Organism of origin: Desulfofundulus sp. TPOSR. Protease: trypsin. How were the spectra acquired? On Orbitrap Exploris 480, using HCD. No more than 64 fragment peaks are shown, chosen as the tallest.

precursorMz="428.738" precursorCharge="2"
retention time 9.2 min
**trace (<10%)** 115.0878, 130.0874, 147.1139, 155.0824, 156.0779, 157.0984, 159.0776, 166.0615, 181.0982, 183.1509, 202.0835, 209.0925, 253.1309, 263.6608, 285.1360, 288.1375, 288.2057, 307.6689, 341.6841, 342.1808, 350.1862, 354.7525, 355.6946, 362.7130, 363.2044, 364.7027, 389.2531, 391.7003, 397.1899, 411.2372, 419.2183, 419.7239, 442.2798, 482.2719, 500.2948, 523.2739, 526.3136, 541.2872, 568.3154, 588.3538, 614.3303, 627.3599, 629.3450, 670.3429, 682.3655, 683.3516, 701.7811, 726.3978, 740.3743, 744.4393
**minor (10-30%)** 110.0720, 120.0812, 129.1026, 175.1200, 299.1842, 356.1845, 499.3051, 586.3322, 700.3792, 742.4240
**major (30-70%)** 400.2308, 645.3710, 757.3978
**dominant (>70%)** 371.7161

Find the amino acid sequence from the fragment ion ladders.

The precursor at m/z 428.738 with charge 2+ has a neutral mass of 855.461 Da.

y ladder as read from the C-terminus, with water plus a proton (19.018) as the base:
y1 175.1200: +156.1022 = R
y2 288.2057: +113.0857 = L/I
y4 442.2798: +154.0741 = a gap that could be G + P
y5 499.3051: +57.0253 = G
y6 586.3322: +87.0271 = S
y7 700.3792: +114.0470 = N
y8 757.3978: +57.0186 = G
What remains between the final y ion and the whole peptide (MH+)? 99.07 = V

The b series is read from the N-terminus and starts from a proton (1.007):
b ion 157.0984: +156.0911 = a gap that could be R, or G + V
b ion 682.3655: +525.2671 = a gap, left open
Difference between MH+ less water and the last b ion: 156.09 = R

Together the steps give VGNSG[154.0741]LR, with each open stretch written as its mass. Read L as L or I.

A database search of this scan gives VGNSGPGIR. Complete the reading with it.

The gap of 154.0741 is PG, calculated 154.074.
Total: 855.456 Da calculated, 855.461 Da from the precursor.

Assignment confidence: very high, 99%
Matched peaks: 757.40 y8; 586.33 y6; 499.31 y5; 129.10 a2; 700.38 y7; 175.12 y1; 442.28 y4; 740.37 y8-NH3; 157.10 b2; 253.13 b3-H2O; 683.35 y7-NH3; 482.27 y5-NH3; 342.18 y7-NH3²⁺; 341.68 y7-H2O²⁺; 682.37 b8; 397.19 b5-H2O; 288.21 y2